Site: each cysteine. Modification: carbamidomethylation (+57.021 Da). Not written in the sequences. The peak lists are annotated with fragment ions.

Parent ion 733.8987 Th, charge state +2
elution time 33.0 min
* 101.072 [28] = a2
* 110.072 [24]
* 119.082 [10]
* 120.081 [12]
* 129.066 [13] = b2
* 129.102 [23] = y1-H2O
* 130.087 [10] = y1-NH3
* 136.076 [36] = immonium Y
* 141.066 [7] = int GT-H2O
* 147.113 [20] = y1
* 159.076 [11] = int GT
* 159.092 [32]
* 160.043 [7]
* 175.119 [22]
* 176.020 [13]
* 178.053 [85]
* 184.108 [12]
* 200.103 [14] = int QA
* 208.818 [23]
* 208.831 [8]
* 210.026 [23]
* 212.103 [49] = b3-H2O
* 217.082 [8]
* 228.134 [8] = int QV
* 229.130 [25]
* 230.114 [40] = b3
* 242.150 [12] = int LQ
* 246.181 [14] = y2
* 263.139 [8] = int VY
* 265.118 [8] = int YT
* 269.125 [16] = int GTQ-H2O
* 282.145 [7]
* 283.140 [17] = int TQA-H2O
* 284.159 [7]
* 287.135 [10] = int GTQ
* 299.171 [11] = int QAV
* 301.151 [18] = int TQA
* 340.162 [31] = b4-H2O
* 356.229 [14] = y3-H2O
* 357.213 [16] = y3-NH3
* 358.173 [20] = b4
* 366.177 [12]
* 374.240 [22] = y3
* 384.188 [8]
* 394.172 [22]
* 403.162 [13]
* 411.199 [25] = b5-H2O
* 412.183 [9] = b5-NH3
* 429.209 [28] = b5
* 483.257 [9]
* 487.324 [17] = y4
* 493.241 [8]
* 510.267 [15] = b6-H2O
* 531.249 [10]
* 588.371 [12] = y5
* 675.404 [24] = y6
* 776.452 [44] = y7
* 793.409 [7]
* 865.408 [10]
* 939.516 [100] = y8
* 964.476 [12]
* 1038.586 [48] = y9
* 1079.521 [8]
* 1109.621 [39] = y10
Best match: AGTQAVYTSTLQVK
Confidence: 99%
Also possible: none
Calculated mass: 1465.7777 Da
Precursor error: +3.5 ppm
Matched intensity: 66%
Cleavages seen: 12 of 13
Precursor neutral mass: 1465.783 Da
Stretches of unproven order: A1-G2

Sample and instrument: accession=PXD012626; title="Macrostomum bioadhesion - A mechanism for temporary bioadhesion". Taxonomy: Macrostomum lignano. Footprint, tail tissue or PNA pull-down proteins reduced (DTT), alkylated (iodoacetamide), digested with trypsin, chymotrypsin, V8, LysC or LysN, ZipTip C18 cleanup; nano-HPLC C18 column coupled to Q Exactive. Experimental condition: strain: DV1; material: tail tissue; extract: deglycosylated. Enzyme: trypsin. Recorded with HCD fragmentation (instrument: Q Exactive).